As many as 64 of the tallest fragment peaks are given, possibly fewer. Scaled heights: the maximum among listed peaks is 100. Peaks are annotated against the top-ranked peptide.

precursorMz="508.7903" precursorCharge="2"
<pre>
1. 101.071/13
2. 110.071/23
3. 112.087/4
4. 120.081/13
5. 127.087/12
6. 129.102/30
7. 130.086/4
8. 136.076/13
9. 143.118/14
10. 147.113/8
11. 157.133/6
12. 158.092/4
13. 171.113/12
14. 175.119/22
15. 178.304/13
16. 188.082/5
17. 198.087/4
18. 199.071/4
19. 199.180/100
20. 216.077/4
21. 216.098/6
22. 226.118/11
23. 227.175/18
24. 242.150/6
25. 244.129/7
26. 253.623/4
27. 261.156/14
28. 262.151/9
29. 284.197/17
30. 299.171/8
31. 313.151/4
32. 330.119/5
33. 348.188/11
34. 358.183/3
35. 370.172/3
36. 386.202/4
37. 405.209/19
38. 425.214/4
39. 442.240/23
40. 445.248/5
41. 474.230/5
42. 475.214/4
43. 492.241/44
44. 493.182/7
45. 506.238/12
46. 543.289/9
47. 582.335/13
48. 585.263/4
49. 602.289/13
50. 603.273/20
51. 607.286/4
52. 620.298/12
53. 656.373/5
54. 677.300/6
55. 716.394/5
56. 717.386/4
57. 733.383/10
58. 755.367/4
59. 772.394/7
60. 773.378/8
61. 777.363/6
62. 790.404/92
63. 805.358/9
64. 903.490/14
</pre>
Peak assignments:
mz,ion
147.113,y1
261.156,y2
348.188,y3
405.209,y4
492.241,y5
620.298,y6
733.383,y7
790.404,y8
903.490,y9
227.175,b2
284.197,b3
129.102,y1-H2O
130.086,y1-NH3
244.129,y2-NH3
474.230,y5-H2O
475.214,y5-NH3
602.289,y6-H2O
603.273,y6-NH3
772.394,y8-H2O
773.378,y8-NH3
199.180,a2
143.118,int(IG-CO)
171.113,int(IG)
198.087,int(QS-H2O)
216.098,int(QS)
242.150,int(LQ)
299.171,int(GLQ)
386.202,int(GLQS)
101.071,Imm-Q
Matches:
1) IIGLQSGSNK (firm, 99%)
Mods: none | Molecular formula: C43H77N13O15 | Calculated mass: 1015.5662 Da | Mass error: -0.2 ppm | Intensity explained: 65% | Bonds covered: 9 of 9 | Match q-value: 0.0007 | Neutral mass: 1015.566 Da | Residues whose order the peaks leave open: none

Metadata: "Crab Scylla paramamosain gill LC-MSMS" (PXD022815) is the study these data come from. Sample from Scylla paramamosain. Protein digestion was performed with trypsin. The instrument was Orbitrap Fusion Lumos, and the fragmentation method was HCD.